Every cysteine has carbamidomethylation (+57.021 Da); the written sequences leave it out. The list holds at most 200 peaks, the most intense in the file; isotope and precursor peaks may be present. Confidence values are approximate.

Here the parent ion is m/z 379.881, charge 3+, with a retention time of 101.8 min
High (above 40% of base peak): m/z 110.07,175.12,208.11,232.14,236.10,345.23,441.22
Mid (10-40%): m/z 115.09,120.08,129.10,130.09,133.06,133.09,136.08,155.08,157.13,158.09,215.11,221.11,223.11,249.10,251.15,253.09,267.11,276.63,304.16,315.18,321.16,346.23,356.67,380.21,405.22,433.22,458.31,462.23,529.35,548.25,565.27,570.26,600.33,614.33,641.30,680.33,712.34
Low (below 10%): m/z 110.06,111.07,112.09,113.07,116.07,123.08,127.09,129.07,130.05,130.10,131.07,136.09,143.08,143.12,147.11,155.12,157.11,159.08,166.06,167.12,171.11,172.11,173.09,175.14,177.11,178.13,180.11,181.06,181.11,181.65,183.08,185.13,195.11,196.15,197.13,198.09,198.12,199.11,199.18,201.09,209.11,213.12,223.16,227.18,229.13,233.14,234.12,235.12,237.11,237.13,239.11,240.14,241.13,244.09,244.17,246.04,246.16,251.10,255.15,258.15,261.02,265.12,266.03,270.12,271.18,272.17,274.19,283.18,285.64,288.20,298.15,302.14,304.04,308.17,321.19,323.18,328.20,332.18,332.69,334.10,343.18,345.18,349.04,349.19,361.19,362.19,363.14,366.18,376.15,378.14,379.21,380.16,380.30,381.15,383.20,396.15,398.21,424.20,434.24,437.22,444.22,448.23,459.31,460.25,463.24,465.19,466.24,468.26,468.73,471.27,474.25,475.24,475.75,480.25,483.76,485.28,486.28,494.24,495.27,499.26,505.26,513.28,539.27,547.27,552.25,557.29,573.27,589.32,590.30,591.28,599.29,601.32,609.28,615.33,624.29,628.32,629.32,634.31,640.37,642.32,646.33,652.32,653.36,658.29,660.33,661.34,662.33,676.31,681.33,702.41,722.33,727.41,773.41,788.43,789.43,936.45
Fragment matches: y1 +R 175.12, y2 +G 232.14, y3 +I 345.23, y4 +L 458.31, y5 +A 529.35, y8^3 +YTE 308.17, b4 480.25, b5 +E 609.28, b6 +A 680.33, y1-H2O 157.11, y1-NH3 158.09, y2-NH3 215.11, y3-NH3 328.20, y6-H2O 640.37, b2-H2O 198.12, b2-NH3 199.11, b3-H2O 361.19, b4-H2O 462.23, b5-H2O 591.28, internal-TEA 302.14, imm. R-NH3 112.09, imm. Y 136.08, y2+i 233.14, y3+i 346.23, y4+i 459.31, b4-H2O+i 463.24, b6+i 681.33
Best hit: KSYTEALIGR (99%)
PTMs: none | Molecular formula: C50H84N14O16 | Calculated monoisotopic mass: 1136.6190 Da | Intensity explained: 24% | Bond coverage: 7 of 9 | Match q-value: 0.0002 | From protein: Multifunctional 2-oxoglutarate metabolism enzyme (kgd, P9WIS5) | Position in protein: 776-785
Probable second peptide in the scan: EALHDQLAAEHER/4 at m/z 380.44, with b2 201.09, y2 304.16, y3 441.22, y4 570.26, y5 641.30, y6 712.34

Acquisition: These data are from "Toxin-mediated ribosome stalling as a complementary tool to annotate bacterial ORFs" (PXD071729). Species sampled: Mycobacterium tuberculosis H37Rv. The peptides come from proteins digested with trypsin. Spectra were acquired on Orbitrap Eclipse.